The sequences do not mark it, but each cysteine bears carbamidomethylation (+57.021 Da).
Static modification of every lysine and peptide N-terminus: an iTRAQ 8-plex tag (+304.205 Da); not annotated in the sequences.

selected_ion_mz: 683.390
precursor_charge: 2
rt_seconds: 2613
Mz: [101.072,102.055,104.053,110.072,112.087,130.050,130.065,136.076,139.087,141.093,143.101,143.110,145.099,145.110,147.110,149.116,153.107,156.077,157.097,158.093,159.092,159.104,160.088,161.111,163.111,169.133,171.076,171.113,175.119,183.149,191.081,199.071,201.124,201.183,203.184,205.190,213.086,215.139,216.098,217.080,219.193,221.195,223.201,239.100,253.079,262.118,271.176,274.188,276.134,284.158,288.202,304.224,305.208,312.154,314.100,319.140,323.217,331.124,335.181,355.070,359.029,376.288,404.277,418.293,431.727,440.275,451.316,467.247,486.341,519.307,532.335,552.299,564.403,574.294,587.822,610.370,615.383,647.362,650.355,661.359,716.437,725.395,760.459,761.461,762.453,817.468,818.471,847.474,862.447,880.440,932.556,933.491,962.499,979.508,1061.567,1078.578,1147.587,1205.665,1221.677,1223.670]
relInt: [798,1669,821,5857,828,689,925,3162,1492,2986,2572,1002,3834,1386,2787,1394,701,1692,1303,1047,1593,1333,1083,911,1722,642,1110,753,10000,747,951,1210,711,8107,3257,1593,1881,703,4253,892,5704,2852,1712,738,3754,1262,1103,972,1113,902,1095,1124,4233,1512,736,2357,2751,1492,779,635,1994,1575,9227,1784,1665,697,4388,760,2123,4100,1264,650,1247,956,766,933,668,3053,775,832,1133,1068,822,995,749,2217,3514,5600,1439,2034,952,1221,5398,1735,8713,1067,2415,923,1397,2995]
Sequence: VDMTEVVLR (confidence 0.99)
Mods: only the fixed ones
Explained intensity: 26%
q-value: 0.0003
Precursor neutral mass: 1364.765 Da
Fragment matches: 102.055 = imm(E), 104.053 = imm(M), 112.087 = imm(R-NH3), 158.093 = y1-NH3, 175.119 = y1, 271.176 = y2-NH3, 288.202 = y2, 376.288 = a1, 404.277 = b1, 486.341 = y4, 519.307 = b2, 615.383 = y5, 650.355 = b3, 716.437 = y6, 847.474 = y7, 880.440 = b5, 962.499 = y8, 979.508 = b6, 1078.578 = b7

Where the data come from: This one is from Penaeus vannamei. Recorded for this sample: material: hepatopancreas; treatment: white spot syndrome virus infection; time: 12 h post infection. Protease: trypsin. What were the spectra measured on? Q Exactive HF.